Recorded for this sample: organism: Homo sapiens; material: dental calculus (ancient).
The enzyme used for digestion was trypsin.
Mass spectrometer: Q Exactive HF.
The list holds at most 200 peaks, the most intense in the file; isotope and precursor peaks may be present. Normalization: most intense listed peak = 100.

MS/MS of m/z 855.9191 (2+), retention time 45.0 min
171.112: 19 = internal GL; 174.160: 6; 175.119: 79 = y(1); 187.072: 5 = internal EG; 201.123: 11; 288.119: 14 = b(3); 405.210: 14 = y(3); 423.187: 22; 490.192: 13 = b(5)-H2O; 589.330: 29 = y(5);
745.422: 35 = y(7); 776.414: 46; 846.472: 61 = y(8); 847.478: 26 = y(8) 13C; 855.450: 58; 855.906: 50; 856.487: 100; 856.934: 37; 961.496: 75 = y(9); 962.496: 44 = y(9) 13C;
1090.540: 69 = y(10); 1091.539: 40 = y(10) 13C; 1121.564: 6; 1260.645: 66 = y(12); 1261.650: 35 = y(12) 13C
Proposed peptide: TEGYGLEN(deam)TGVALTER
Confidence: 99%
Molecular formula: C72H115N19O29 | Mass error: +7.5 ppm | Backbone bonds with an ion: 9 of 15 | Neutral mass: 1709.824 Da